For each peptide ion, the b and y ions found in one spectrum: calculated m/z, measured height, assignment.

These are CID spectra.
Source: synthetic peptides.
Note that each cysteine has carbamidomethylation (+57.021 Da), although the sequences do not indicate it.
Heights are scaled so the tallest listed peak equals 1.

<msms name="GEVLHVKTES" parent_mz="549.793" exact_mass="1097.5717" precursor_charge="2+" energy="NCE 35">
<masses>187.071 235.092 282.155 286.140 318.179 336.140 350.685 382.227 399.224 407.227 432.751 456.761 464.235 497.272 521.282 536.283 563.304 635.351 700.362 763.446 813.446 864.494 912.515 993.536</masses>
<heights>0.22 0.03 0.02 0.45 0.11 0.06 0.15 0.02 0.06 0.10 0.04 0.48 0.27 1.00 0.09 0.39 0.30 0.54 0.59 0.32 0.19 0.08 0.03 0.06</heights>
<ann>"b2" "y2" "y5^2+" "b3" "b6^2+" "y3" "y6^2+" "b7^2+" "b4" "y7^2+" "b8^2+" "y8^2+" "y4" "b9^2+" "y9^2+" "b5" "y5" "b6" "y6" "b7" "y7" "b8" "y8" "b9"</ann>
</msms>

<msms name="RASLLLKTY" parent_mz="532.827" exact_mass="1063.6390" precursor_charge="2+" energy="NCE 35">
<masses>182.081 283.129 391.766 411.224 419.258 428.262 442.290 524.308 541.346 637.392 654.430 782.525</masses>
<heights>0.08 0.31 0.03 0.87 0.01 0.09 0.79 0.62 0.18 0.02 0.73 1.00</heights>
<ann>"y1" "y2" "b7^2+" "y3" "y7^2+" "b4" "b8^2+" "y4" "b5" "y5" "b6" "b7"</ann>
</msms>

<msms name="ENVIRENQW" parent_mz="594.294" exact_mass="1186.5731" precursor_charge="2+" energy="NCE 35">
<masses>205.097 244.093 333.156 343.161 371.198 428.220 447.199 456.245 472.751 492.249 529.773 576.241 612.346 732.342 741.389 845.426 855.432 944.495 983.490 1058.538</masses>
<heights>0.62 0.21 0.26 0.26 0.09 0.26 0.15 0.21 0.26 1.00 0.15 0.94 0.24 1.00 0.18 0.56 0.32 0.44 0.94 0.56</heights>
<ann>"y1" "b2" "y2" "b3" "b6^2+" "b7^2+" "y3" "b4" "y7^2+" "b8^2+" "y8^2+" "y4" "b5" "y5" "b6" "y6" "b7" "y7" "b8" "y8"</ann>
</msms>

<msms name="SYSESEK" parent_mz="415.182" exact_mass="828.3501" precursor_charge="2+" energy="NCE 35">
<masses>251.103 338.135 363.187 371.666 492.230 579.262 742.325</masses>
<heights>0.31 0.02 0.02 0.01 0.03 1.00 0.01</heights>
<ann>"b2" "b3" "y3" "y6^2+" "y4" "y5" "y6"</ann>
</msms>

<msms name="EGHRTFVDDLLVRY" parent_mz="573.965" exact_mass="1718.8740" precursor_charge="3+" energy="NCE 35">
<masses>182.081 275.671 324.130 332.213 338.182 364.677 389.727 414.212 437.251 447.240 471.725 480.231 496.774 529.239 550.335 581.279 585.781 642.323 663.419 691.857 698.883 728.347 767.412 769.907 778.446 795.923 827.416 893.473 942.443 992.541 1057.470</masses>
<heights>0.04 0.03 0.01 0.07 0.18 0.13 0.03 0.27 0.82 0.04 0.23 0.27 0.11 0.65 1.00 0.01 0.41 0.18 0.31 0.04 0.13 0.06 0.08 0.14 0.32 0.03 0.04 0.42 0.03 0.10 0.03</heights>
<ann>"y1" "y4^2+" "b3" "y5^2+" "y2" "b6^2+" "y6^2+" "b7^2+" "y3" "y7^2+" "b8^2+" "b4" "y8^2+" "b9^2+" "y4" "b5" "b10^2+" "b11^2+" "y5" "b12^2+" "y11^2+" "b6" "y12^2+" "b13^2+" "y6" "y13^2+" "b7" "y7" "b8" "y8" "b9"</ann>
</msms>

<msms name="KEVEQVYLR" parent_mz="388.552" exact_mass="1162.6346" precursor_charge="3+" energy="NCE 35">
<masses>175.119 226.137 243.632 258.145 275.671 288.203 307.661 339.700 357.213 404.222 438.727 451.266 486.256 495.269 518.277 550.335 614.314 678.393 713.383</masses>
<heights>0.05 0.22 0.04 0.03 0.09 0.18 0.35 0.16 0.68 0.01 0.13 1.00 0.12 0.03 0.02 0.26 0.40 0.02 0.10</heights>
<ann>"y1" "y3^2+" "b4^2+" "b2" "y4^2+" "y2" "b5^2+" "y5^2+" "b3" "y6^2+" "b7^2+" "y3" "b4" "b8^2+" "y8^2+" "y4" "b5" "y5" "b6"</ann>
</msms>

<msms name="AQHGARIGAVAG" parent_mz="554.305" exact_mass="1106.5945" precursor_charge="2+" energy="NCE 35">
<masses>200.103 337.162 367.706 394.183 431.736 454.757 465.220 481.270 487.287 516.789 518.786 621.322 643.389 714.426 734.406 771.447 791.427 862.464 908.506 961.533</masses>
<heights>0.02 0.08 0.01 0.01 0.15 1.00 0.02 0.75 0.02 0.78 0.01 0.03 0.03 0.04 0.04 0.23 0.02 0.06 0.16 0.03</heights>
<ann>"b2" "b3" "b7^2+" "b4" "b9^2+" "y10^2+" "b5" "b10^2+" "y6" "b11^2+" "y11^2+" "b6" "y7" "y8" "b7" "y9" "b8" "b9" "y10" "b10"</ann>
</msms>

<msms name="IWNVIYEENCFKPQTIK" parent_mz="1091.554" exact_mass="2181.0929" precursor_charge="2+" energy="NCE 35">
<masses>361.245 414.214 489.303 513.282 568.300 586.356 626.366 632.821 697.343 714.451 778.874 789.429 835.416 861.519 884.951 918.472 941.972 961.959 1018.501 1021.550 1035.012 1047.515 1135.593 1161.557 1264.635 1321.588 1393.678 1468.657 1556.741 1596.752 1669.825 1693.804 1768.894 1821.863 1882.937 1922.911</masses>
<heights>0.05 0.19 0.02 0.21 0.11 1.00 0.13 0.02 0.05 0.19 0.07 0.09 0.12 0.15 0.13 0.09 0.32 0.03 0.03 0.18 0.06 0.13 0.33 0.06 0.37 0.13 0.51 0.14 0.85 0.13 0.34 0.02 0.04 0.03 0.03 0.01</heights>
<ann>"y3" "b3" "y4" "b4" "y9^2+" "y5" "b5" "y10^2+" "y11^2+" "y6" "y12^2+" "b6" "y13^2+" "y7" "y14^2+" "b7" "y15^2+" "b15^2+" "b16^2+" "y8" "y16^2+" "b8" "y9" "b9" "y10" "b10" "y11" "b11" "y12" "b12" "y13" "b13" "y14" "b14" "y15" "b15"</ann>
</msms>